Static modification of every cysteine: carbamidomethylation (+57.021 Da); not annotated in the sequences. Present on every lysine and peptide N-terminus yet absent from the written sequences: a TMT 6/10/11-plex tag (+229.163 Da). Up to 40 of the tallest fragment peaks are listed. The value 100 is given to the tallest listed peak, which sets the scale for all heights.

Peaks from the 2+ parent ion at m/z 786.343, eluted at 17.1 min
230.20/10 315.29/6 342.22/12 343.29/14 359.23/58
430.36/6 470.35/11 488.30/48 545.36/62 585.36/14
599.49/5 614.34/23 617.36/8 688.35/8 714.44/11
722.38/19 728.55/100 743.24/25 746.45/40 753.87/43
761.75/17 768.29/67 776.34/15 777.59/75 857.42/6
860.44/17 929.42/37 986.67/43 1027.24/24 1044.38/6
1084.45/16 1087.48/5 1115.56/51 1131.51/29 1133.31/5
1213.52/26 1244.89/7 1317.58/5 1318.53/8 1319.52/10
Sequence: LSDS[+79.9663]ENEEPSR
Probability correct: 0.99
Modified residues: phosphorylation on S4
Theoretical neutral mass: 1570.6715 Da
Intensity explained: 54%
Backbone bonds with an ion: 7 of 10
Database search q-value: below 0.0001
Source protein: E3 ubiquitin-protein ligase RNF169 (RNF169, Q8NCN4)
Stretches of unproven order: E5-N6, P9-R11
Fragment matches: precursor-H2O++ 777.59, b3 545.36, y3 359.23, b8-H3PO4 1115.56, y4 488.30, y8-H3PO4 929.42, y10-H3PO4 1131.51, b8 1213.52, y8 1027.24, b4-H3PO4 614.34, y7 860.44, b7 1084.45, b1 343.29, y3-NH3 342.22, y4-H2O 470.35, y5 617.36, y9-H3PO4 1044.38, a1 315.29, b2 430.36, b6-H3PO4 857.42, y5-H2O 599.49

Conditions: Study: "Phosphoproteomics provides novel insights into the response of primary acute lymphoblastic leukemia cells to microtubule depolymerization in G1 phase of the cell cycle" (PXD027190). The sample is from Homo sapiens. Sample details: strain: ALL-5 primary acute lymphoblastic leukemia cells; material: cells (G1 phase, elutriated); health: acute lymphoblastic leukemia; medium: Iscove's Modified Dulbecco's Medium with supplements; extract: phosphopeptide enriched (TiO2 and Fe-NTA). Digestion of the proteins employed trypsin. Mass spectrometer used: Orbitrap Fusion Lumos. Expect fragment mass errors of up to 0.5 m/z.